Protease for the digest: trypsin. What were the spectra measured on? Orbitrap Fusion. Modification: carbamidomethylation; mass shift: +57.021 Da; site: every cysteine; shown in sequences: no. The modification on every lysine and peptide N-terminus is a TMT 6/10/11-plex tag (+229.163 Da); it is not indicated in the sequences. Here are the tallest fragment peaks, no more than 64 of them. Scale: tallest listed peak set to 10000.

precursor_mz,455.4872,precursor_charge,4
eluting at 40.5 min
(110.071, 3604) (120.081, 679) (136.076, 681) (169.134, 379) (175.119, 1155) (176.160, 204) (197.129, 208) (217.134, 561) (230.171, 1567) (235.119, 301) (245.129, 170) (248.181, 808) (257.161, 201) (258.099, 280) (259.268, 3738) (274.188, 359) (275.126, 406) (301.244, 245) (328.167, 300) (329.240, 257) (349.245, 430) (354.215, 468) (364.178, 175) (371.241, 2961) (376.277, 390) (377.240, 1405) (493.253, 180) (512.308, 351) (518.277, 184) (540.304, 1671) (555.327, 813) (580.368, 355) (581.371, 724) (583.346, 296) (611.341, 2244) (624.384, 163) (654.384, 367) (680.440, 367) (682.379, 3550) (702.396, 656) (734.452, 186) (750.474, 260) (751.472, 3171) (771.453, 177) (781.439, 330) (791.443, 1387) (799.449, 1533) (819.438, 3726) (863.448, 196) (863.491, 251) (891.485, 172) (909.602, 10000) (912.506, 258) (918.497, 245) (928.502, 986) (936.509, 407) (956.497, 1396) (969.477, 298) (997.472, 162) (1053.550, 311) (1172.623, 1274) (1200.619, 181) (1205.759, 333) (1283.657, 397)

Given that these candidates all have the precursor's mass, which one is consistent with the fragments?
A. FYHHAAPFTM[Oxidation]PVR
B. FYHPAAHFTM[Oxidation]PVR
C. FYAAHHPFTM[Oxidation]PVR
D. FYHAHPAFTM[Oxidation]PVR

Option C, FYAAHHPFTM[Oxidation]PVR.

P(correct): 99%
Labelled peaks:
| m/z | ion |
|---|---|
| 819.438 | b(5) |
| 110.071 | H immonium |
| 682.379 | b(4) |
| 371.241 | y(3) |
| 611.341 | b(3) |
| 540.304 | b(2) |
| 230.171 | cleaved tag |
| 799.449 | y(7)-CH4SO |
| 377.240 | b(1) |
| 956.497 | b(6) |
| 791.443 | a(5) |
| 1172.623 | a(8) |
| 175.119 | y(1) |
| 928.502 | a(6) |
| 555.327 | y(5)-CH4SO |
| 136.076 | Y immonium |
| 120.081 | F immonium |
| 702.396 | y(6)-CH4SO |
| 217.134 | PF-CO internal |
| 354.215 | y(3)-NH3 |
| 349.245 | a(1) |
| 936.509 | y(8)-CH4SO |
| 275.126 | HH internal |
| 1283.657 | b(9)-H2O |
| 169.134 | PV-CO internal |
| 654.384 | a(4) |
| 274.188 | y(2) |
| 512.308 | a(2) |
| 1053.550 | b(7) |
| 235.119 | HP internal |
| 583.346 | a(3) |
| 197.129 | PV internal |
| 257.161 | y(2)-NH3 |
| 863.448 | y(7) |
| 518.277 | y(4) |
| 1200.619 | b(8) |
| 245.129 | PF internal |